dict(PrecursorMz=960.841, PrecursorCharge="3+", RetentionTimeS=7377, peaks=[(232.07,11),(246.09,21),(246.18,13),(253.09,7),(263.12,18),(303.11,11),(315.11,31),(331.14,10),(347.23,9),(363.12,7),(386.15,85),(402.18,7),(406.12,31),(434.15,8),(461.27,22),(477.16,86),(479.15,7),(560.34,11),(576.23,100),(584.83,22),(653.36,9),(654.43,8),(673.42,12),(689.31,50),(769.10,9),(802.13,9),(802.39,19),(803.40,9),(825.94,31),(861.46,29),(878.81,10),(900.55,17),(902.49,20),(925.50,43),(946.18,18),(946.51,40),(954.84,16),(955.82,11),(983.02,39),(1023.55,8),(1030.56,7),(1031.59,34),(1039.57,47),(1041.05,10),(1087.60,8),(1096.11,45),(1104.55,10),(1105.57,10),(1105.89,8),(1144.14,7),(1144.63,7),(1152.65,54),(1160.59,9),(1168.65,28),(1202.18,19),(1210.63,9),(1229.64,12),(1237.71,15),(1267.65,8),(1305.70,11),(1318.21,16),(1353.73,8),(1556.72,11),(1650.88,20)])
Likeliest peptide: [Formyl]-M[Oxidation]AC[Carbamidomethyl]AVLLLDKAPTFHHMQVLVNTVK
Match probability: 45%
Close rivals: something unlisted 55%
Ion assignments: 232.07 int(AC[Carbamidomethyl]), 246.18 y2+, 303.11 int(AC[Carbamidomethyl]A), 331.14 int(C[Carbamidomethyl]AV), 347.23 y3+, 402.18 int(AC[Carbamidomethyl]AV), 461.27 y4+, 560.34 y5+, 584.83 y10++, 653.36 y11++, 673.42 y6+, 825.94 y14++, 861.46 y15++, 878.81 y23+++, 900.55 y8+, 902.49 y24+++, 925.50 y16++, 954.84 precursor-H2O+++, 983.02 y17++, 1030.56 y18-H2O++, 1031.59 y9+, 1039.57 y18++, 1087.60 y19-NH3++, 1096.11 y19++, 1104.55 b19++, 1144.14 y20-NH3++, 1152.65 y20++, 1168.65 y10+, 1202.18 y21++, 1210.63 b21++, 1237.71 y22++, 1267.65 b22++, 1305.70 y11+, 1650.88 y14+

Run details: The sample originates from Nematostella vectensis. Digestion of the proteins employed trypsin. Spectra from Q Exactive, fragmentation method HCD.